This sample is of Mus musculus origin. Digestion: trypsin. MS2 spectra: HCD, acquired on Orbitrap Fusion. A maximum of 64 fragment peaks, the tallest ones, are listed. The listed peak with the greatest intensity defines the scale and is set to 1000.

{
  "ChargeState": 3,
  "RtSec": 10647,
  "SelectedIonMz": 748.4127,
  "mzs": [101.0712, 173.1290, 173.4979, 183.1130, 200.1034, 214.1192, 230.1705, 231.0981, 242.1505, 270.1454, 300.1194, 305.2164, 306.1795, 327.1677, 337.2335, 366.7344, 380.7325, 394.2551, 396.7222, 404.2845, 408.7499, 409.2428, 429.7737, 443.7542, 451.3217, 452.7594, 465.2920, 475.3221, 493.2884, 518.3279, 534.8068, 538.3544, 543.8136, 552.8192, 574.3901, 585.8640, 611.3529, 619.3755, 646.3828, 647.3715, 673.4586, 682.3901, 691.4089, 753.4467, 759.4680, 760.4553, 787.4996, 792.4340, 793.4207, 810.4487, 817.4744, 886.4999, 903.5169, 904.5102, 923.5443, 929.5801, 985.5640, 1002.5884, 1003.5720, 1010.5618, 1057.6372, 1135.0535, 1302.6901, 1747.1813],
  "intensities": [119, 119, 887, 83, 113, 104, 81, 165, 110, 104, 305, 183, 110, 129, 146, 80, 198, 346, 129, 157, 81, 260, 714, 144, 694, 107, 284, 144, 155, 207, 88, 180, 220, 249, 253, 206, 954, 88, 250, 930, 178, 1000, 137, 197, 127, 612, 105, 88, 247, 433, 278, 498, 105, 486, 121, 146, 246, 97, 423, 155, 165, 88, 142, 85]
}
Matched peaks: 451.3217 y1 | 611.3529 y2 | 306.1795 y2++ | 682.3901 y3 | 810.4487 y4 | 1010.5618 y6 | 404.2845 b1 | 518.3279 b2 | 647.3715 b3 | 760.4553 b4 | 817.4744 b5 | 904.5102 b6 | 1003.5720 b7 | 792.4340 y4-H2O | 793.4207 y4-NH3 | 886.4999 b6-H2O | 985.5640 b7-H2O | 1302.6901 b10-H2O | 619.3755 a3 | 200.1034 int. QA | 231.0981 int. TE | 242.1505 int. LQ | 101.0712 Imm-Q | 305.2164 whole tag
Candidate: [+304.2071]-VNQ[+0.9840]IGSVTESLQAC[+57.0215]K[+304.2071]
Confidence: toss-up
Alternative assignments: [+304.2071]-VNQ[+0.9840]IGSVTESIQAC[+57.0215]K[+304.2071] (toss-up)
Mass alone cannot separate the I and L versions.
Neutral mass: 2242.216 Da